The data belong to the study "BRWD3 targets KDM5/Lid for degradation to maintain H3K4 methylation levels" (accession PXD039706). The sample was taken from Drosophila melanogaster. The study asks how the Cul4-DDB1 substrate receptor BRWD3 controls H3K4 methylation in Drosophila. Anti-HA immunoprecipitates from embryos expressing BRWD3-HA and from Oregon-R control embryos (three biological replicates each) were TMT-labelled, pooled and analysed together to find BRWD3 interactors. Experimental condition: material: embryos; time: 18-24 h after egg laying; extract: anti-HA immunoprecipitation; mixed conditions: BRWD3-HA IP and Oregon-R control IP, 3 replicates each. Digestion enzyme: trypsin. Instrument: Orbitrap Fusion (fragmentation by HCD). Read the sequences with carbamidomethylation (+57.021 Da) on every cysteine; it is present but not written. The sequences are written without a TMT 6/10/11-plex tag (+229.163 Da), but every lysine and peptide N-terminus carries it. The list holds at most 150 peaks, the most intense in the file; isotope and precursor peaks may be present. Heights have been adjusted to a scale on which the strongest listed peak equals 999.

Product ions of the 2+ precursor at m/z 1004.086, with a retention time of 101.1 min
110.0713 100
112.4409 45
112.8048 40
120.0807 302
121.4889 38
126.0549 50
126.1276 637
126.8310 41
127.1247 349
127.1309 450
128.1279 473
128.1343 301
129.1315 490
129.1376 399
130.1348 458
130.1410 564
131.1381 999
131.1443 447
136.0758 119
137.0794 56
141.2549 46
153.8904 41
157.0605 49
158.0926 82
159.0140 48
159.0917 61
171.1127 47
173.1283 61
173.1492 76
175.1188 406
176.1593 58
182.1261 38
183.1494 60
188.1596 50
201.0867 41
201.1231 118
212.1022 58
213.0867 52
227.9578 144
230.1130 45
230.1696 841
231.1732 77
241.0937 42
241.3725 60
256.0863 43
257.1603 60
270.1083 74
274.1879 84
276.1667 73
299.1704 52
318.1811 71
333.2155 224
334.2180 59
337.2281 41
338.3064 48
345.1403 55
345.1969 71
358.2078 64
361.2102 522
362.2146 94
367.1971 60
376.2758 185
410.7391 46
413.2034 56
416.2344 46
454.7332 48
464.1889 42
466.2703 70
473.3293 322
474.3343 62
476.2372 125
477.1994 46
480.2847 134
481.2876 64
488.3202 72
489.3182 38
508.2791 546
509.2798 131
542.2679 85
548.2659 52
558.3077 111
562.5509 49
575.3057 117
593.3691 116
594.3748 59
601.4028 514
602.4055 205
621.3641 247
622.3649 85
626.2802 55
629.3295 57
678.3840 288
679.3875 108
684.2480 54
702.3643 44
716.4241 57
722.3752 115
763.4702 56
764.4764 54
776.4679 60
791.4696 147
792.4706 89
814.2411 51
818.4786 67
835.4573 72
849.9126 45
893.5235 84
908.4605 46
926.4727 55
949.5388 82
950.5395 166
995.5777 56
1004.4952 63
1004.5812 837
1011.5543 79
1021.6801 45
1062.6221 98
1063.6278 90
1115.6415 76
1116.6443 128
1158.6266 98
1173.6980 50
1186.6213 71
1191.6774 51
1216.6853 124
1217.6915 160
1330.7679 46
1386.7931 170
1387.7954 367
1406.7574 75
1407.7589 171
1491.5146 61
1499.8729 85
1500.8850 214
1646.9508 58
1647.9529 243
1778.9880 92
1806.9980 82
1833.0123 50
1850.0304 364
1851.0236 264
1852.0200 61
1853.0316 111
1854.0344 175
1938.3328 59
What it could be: {"MFLGLTGLQTDILTVR": "probable, 90%"}
Mods: only the fixed ones
Theoretical neutral mass: 2006.1437 Da
Cleavages seen: 13 of 15
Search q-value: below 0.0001
Protein: Proteasome subunit beta type-3 (Prosbeta3, Q9XYN7)
Protein positions: 49-64
Neutral mass: 2006.157 Da
Identified fragments:
- 120.0807: imm F
- 126.1276: reporter
- 127.1247: reporter
- 127.1309: reporter
- 128.1279: reporter
- 128.1343: reporter
- 129.1315: reporter
- 129.1376: reporter
- 130.1348: reporter
- 130.1410: reporter
- 131.1381: reporter
- 131.1443: reporter
- 158.0926: y1-NH3
- 175.1188: y1
- 230.1696: whole tag
- 231.1732: whole tag M+1
- 257.1603: y2-NH3
- 274.1879: y2
- 299.1704: internal GLQ
- 318.1811: internal FLG
- 333.2155: a1
- 334.2180: a1 M+1
- 345.1403: internal QTD
- 358.2078: y3-NH3
- 361.2102: b1
- 362.2146: b1 M+1
- 480.2847: a2
- 481.2876: a2 M+1
- 488.3202: y4
- 508.2791: b2
- 509.2798: b2 M+1
- 593.3691: a3
- 594.3748: a3 M+1
- 601.4028: y5
- 602.4055: y5 M+1
- 621.3641: b3
- 622.3649: b3 M+1
- 678.3840: b4
- 679.3875: b4 M+1
- 716.4241: y6
- 763.4702: a5
- 764.4764: a5 M+1
- 791.4696: b5
- 792.4706: b5 M+1
- 949.5388: b7
- 1062.6221: b8
- 1063.6278: b8 M+1
- 1115.6415: y10
- 1216.6853: y11
- 1217.6915: y11 M+1
- 1386.7931: y13
- 1406.7574: b11
- 1499.8729: y14
- 1646.9508: y15